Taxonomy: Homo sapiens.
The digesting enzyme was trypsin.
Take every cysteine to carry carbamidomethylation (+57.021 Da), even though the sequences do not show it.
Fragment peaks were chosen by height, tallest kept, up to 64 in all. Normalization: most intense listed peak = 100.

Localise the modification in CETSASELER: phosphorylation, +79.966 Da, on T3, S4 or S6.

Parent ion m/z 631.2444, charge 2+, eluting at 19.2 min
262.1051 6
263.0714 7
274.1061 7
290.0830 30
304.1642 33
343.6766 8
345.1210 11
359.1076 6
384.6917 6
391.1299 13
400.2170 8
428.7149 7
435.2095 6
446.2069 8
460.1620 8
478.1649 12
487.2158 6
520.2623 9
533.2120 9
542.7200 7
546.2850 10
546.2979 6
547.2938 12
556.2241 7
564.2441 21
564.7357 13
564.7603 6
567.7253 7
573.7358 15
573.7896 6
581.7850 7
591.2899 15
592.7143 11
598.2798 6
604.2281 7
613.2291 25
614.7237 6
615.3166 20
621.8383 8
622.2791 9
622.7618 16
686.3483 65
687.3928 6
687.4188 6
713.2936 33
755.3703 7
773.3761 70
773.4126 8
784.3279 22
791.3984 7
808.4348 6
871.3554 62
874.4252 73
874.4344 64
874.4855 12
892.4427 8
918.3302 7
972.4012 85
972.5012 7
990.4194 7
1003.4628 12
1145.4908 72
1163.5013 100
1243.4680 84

There is a fit between b4 at 478.1649, y5 at 713.2936 and y6 at 784.3279 and S6, and none between b4 at 478.1649, y5 at 713.2936 and y6 at 784.3279 and S4. What is seen for y5 at 713.2936, y6 at 784.3279 and y7 at 871.3554 fits S6 and does not fit T3. The modification is on S6: CETSAS(+79.97)ELER.

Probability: 0.99
Peak assignments: 290.08 = b2 | 304.16 = y2 | 343.68 = y6-H3PO4^2+ | 391.13 = b3 | 400.22 = y3-NH3 | 478.16 = b4 | 542.72 = y9-NH3^2+ | 546.29 = y4 | 615.32 = y5-H3PO4 | 686.35 = y6-H3PO4 | 713.29 = y5 | 773.38 = y7-H3PO4 | 784.33 = y6 | 871.36 = y7 | 874.43 = y8-H3PO4 | 972.40 = y8 | 1003.46 = y9-H3PO4